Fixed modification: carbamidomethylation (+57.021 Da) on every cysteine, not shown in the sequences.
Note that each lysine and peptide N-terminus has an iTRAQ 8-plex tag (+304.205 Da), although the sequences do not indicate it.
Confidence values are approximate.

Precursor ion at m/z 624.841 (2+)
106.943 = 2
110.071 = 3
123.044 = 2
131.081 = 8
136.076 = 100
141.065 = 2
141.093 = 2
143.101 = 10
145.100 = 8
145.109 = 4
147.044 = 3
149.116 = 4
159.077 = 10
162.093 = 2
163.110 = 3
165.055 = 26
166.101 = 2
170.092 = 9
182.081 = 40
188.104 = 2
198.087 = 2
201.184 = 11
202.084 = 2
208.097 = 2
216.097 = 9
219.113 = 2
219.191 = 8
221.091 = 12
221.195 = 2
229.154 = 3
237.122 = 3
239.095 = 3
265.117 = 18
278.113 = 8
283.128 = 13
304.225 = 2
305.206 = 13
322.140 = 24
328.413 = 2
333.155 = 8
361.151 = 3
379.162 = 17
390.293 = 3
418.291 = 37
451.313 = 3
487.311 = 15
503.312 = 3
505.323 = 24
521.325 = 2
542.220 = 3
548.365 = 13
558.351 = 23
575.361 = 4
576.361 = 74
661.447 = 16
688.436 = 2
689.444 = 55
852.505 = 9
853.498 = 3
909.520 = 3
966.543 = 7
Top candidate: LSAIYGGTY (almost certain)
Mods: only the fixed ones
Chemical formula: C51[13C]7H89N12[15N]O17
Calculated monoisotopic mass: 1247.6705 Da
Matched intensity: 77%
Backbone bonds with an ion: 8 of 8
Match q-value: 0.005
Precursor neutral mass: 1247.667 Da
Cleavage: one end was not made by the enzyme
Order not shown by the fragments: none
Assignments:
m/z 136.076: imm(Y)
m/z 576.361: b3
m/z 689.444: b4
m/z 182.081: y1
m/z 418.291: b1
m/z 505.323: b2
m/z 322.140: y3-H2O
m/z 558.351: b3-H2O
m/z 265.117: y2-H2O
m/z 379.162: y4-H2O
m/z 661.447: a4
m/z 487.311: b2-H2O
m/z 283.128: y2
m/z 548.365: a3
m/z 221.091: YG internal
m/z 159.077: SA internal
m/z 216.097: GGT internal
m/z 852.505: b5
m/z 278.113: YGG internal
m/z 131.081: SA-CO internal
m/z 966.543: b7
m/z 909.520: b6
m/z 542.220: y5-H2O
m/z 390.293: a1
m/z 141.065: SA-H2O internal
m/z 198.087: GGT-H2O internal

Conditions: Digestion enzyme: trypsin. The data come from Q Exactive.